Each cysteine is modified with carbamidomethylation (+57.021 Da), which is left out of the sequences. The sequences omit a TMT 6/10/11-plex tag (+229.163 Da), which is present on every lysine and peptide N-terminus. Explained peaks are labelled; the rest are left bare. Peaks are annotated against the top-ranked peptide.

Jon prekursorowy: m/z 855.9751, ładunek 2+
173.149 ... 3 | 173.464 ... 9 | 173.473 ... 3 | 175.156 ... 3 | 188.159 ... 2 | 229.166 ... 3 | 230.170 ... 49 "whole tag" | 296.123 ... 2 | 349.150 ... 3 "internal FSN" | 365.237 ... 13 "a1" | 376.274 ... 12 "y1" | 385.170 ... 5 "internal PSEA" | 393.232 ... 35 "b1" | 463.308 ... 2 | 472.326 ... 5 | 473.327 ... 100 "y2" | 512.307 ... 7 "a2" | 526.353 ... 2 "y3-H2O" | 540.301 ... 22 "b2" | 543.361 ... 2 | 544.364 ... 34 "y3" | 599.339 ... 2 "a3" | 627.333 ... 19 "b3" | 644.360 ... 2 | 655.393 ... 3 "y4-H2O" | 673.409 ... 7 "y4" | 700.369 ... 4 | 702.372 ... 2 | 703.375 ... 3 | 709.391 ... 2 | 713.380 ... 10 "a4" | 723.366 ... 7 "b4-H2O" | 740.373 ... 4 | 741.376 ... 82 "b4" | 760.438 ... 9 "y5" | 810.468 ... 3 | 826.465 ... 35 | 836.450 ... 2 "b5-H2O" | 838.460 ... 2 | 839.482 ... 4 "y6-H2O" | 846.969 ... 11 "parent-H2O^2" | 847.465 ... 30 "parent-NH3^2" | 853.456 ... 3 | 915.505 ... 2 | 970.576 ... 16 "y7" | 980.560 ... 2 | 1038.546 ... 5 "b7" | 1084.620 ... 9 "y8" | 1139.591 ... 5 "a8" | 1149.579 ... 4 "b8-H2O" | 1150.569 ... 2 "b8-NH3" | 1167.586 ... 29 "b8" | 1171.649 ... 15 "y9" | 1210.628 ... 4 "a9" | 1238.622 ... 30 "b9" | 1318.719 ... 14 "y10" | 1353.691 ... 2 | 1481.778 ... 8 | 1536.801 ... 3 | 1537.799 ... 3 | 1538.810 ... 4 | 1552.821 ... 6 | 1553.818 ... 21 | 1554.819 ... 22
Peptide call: YFSNLPSEAPK - near certain, 99%
Molecular formula: C74[13C]8H125N15[15N]2O22
Calculated monoisotopic mass: 1709.9394 Da
Explained intensity: 78%
Bond coverage: 9 of 10
Protein's organism: Chaetomium thermophilum
Measured neutral mass: 1709.936 Da
Order not shown by the fragments: L5-P6

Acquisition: Sample species: Thermochaetoides thermophila. Sample conditions: strain: CGMCC 3.17990; material: mycelium; medium: CCM medium; time: 3 days growth; temperature: 30, 50 and 55 °C mixed in one TMT set; fraction: 9. Enzymatic digestion was performed using trypsin. Mass spectrometer Q Exactive Plus, fragmentation HCD.